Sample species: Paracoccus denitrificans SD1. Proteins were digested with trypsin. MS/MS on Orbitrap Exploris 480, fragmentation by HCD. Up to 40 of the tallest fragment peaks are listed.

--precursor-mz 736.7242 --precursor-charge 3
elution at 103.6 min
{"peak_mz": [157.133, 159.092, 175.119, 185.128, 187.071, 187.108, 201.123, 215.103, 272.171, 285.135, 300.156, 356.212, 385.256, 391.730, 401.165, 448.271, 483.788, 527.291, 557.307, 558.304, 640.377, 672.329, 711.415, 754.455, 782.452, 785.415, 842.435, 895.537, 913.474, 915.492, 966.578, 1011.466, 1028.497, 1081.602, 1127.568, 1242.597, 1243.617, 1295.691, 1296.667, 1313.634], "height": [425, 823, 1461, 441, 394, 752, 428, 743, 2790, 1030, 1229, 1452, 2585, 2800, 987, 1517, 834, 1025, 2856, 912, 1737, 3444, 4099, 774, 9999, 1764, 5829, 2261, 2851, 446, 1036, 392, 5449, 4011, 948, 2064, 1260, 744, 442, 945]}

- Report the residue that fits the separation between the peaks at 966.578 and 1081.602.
  Gap of 115.024 observed, consistent with residue mass 115.027 for aspartate (D).

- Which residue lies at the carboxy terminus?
  That is arginine (R).

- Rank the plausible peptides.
  RGEALLAAIADVDAGLDGDLPR
Estimated probability: 99%

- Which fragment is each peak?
  175.119 -> y1, 272.171 -> y2, 385.256 -> y3, 557.307 -> y5, 672.329 -> y6, 785.415 -> y7, 842.435 -> y8, 913.474 -> y9, 1028.497 -> y10, 1127.568 -> y11, 1242.597 -> y12, 1313.634 -> y13, 527.291 -> b5, 640.377 -> b6, 711.415 -> b7, 356.212 -> b7^2, 782.452 -> b8, 391.730 -> b8^2, 895.537 -> b9, 448.271 -> b9^2, 966.578 -> b10, 483.788 -> b10^2, 1081.602 -> b11, 1295.691 -> b13, 1011.466 -> y10-NH3, 754.455 -> a8, 157.133 -> internal AL-CO, 185.128 -> internal AL, 187.071 -> internal GE, 187.108 -> internal DV-CO, 215.103 -> internal DV, 300.156 -> internal IAD, 401.165 -> internal ADVD

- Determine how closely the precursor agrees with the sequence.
  m/z calculated: 736.7255. Resulting error: -1.7 ppm.

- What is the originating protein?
  Antifreeze glycopeptide polyprotein (Pden_1280, A1B1J1), residues 480 to 501.

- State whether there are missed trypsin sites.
  The number of missed sites is 1: after R1.